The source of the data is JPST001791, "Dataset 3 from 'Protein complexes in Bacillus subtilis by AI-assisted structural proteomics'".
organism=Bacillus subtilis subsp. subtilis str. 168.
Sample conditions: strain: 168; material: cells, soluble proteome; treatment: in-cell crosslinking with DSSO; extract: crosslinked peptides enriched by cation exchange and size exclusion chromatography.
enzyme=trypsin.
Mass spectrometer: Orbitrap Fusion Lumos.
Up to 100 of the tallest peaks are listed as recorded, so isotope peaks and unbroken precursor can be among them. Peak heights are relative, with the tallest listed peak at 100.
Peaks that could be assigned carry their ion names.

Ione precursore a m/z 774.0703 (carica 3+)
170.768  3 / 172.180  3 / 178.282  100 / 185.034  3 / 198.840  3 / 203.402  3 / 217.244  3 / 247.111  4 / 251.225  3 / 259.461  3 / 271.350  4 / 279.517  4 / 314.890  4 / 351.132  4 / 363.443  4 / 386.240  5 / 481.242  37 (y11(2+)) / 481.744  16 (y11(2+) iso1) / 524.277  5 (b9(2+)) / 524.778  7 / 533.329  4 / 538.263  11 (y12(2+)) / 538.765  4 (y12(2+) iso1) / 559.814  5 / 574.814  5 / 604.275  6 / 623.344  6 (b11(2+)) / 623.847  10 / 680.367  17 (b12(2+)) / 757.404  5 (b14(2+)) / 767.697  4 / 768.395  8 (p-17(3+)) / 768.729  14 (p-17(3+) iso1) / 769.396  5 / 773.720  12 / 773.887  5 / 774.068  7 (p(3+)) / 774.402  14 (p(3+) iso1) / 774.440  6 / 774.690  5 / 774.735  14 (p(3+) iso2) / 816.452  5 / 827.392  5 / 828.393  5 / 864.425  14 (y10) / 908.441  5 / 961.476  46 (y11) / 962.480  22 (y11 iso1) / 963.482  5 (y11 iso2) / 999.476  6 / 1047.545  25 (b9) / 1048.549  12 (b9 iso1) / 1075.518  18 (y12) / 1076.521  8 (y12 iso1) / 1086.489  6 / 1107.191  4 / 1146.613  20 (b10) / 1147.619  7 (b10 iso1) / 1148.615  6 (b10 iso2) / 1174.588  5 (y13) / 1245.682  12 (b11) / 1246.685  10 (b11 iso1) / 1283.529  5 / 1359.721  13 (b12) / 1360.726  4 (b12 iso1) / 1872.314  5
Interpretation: YRIVTLEGDVVNPGGSMTGGAVK
Match probability: 90%
Modifications: none
Formula: C100H166N28O33S
Monoisotopic mass: 2319.1893 Da
Mass error: -0.1 ppm
Cleavages seen: 6 of 22
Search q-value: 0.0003
Organism: Bacillus subtilis